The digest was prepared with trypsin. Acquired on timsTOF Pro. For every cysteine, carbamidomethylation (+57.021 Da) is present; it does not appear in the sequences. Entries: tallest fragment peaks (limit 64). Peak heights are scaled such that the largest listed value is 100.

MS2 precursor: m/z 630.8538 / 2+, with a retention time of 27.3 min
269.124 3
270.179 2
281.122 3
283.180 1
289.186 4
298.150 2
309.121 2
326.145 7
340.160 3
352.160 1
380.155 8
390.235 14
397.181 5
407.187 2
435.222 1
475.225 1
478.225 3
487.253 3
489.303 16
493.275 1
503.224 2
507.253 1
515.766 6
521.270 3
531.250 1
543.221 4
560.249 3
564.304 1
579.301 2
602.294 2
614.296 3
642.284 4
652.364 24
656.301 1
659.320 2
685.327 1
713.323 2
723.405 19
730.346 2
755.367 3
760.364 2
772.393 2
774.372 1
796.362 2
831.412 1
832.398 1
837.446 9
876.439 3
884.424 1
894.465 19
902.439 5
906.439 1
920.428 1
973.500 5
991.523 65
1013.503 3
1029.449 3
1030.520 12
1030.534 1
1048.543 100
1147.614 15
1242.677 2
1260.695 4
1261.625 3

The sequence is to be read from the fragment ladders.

Charge 2+ and m/z 630.8538 put the neutral mass of the precursor at 1259.693 Da.

y ladder as read from the C-terminus, with water plus a proton (19.018) as the base:
y(n) 289.186: +270.168 = a stretch of undetermined residues
y(n) 390.235: +101.049 = T
y(n) 489.303: +99.068 = V
y(n) 652.364: +163.061 = Y
y(n) 723.405: +71.041 = A
y(n) 837.446: +114.041 = N
y(n) 894.465: +57.019 = G
y(n) 991.523: +97.058 = P
y(n) 1048.543: +57.020 = G
y(n) 1147.614: +99.071 = V
Interval from the last y ion to the full peptide (MH+): 113.09 = L/I

Start at 1.007 (a proton) and follow the b series from the N-terminus:
b(n) 270.179: +269.172 = tentatively L/I + R, order unknown
b(n) 772.393: +502.214 = a stretch of undetermined residues

What the steps support is LVGPGNAYVT<270.168>; they leave the rest open. Leu and Ile weigh the same, so both are written L.

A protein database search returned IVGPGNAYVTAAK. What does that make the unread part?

AAK weighs 270.169, for the gap of 270.168.
Peptide mass: 1259.687 Da (calculated).

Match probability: 0.99
Ion assignments: 289.186 [y3 +AAK], 390.235 [y4 +T], 489.303 [y5 +V], 652.364 [y6 +Y], 723.405 [y7 +A], 837.446 [y8 +N], 894.465 [y9 +G], 991.523 [y10 +P], 1048.543 [y11 +G], 1147.614 [y12 +V], 270.179 [b3 +IVG], 772.393 [b8], 973.500 [y10-H2O], 487.253 [y10-H2O++], 1030.534 [y11-H2O], 515.766 [y11-H2O++], 521.270 [b6-NH3], 755.367 [b8-NH3], 1260.695 [parent], 269.124 [int PGN], 326.145 [int GPGN], 340.160 [int PGNA], 435.222 [int AYVT], 503.224 [int PGNAY], 602.294 [int PGNAYV]